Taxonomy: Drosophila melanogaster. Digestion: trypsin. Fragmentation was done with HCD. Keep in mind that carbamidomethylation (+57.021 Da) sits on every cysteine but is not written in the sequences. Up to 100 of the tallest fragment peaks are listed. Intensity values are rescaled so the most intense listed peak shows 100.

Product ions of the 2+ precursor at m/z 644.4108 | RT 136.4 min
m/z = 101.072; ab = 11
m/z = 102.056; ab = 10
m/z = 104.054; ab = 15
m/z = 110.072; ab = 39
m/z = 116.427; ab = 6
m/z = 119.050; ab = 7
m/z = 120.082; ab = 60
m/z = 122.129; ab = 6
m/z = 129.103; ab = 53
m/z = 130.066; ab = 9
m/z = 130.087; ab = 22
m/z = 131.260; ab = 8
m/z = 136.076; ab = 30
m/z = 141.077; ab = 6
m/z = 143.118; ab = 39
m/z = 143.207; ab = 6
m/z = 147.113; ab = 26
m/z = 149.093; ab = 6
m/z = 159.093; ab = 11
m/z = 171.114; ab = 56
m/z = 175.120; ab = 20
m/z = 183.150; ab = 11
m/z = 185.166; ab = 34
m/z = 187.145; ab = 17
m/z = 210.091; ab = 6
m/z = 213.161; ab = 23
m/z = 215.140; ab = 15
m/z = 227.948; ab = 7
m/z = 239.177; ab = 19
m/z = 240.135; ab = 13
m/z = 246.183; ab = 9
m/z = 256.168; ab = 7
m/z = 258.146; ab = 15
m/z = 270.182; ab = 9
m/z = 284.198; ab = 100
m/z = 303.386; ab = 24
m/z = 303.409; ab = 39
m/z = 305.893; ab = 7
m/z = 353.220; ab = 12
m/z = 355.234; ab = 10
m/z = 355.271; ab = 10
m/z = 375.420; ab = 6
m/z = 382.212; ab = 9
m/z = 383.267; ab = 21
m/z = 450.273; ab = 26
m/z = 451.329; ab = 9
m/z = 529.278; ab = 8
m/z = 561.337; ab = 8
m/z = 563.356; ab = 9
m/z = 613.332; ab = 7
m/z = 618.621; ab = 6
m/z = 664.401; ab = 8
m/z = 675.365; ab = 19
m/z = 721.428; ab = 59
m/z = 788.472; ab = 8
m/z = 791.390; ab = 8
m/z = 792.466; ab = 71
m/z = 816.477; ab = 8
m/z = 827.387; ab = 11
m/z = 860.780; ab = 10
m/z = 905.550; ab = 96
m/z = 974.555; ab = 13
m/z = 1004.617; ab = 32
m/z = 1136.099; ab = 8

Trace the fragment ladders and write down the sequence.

Given a precursor m/z of 644.4108 and a charge of 2+, the neutral mass equals 1286.807 Da.

The y ladder begins at 19.018 (water plus a proton) and is read from the C-terminus:
y1 147.113: +128.095 = K
y2 246.183: +99.070 = V
y4 450.273: +204.090 = tentatively F + G, order unknown
y5 563.356: +113.083 = L/I
y6 664.401: +101.045 = T
y7 721.428: +57.027 = G
y8 792.466: +71.038 = A
y9 905.550: +113.084 = L/I
y10 1004.617: +99.067 = V
Subtract the last y ion from the whole peptide (MH+): 283.20 = residues left unassigned

From the N-terminus, the b series, with one proton (1.007) as its origin:
b2 171.114: +170.107 = tentatively A + V, or G + L/I, order unknown
b3 284.198: +113.084 = L/I
b4 383.267: +99.069 = V

Sequence with mass gaps: [170.107]LVLAGTL[204.090]VK. Mass does not tell L from I, so L stands for either.

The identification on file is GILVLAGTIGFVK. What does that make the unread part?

- GI: calculated 170.106, observed 170.107
- GF: calculated 204.090, observed 204.090
Peptide mass: 1286.796 Da (calculated).

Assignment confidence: 0.99
Ion assignments: [(284.198, "b3"), (905.550, "y9"), (792.466, "y8"), (120.082, "immonium F"), (721.428, "y7"), (171.114, "b2"), (129.103, "y1-18"), (143.118, "a2"), (185.166, "int. LV-28"), (1004.617, "y10"), (147.113, "y1"), (450.273, "y4"), (213.161, "int. LV"), (130.087, "y1-17"), (383.267, "b4"), (187.145, "int. TI-28"), (215.140, "int. TI"), (355.271, "a4"), (246.183, "y2"), (563.356, "y5"), (664.401, "y6")]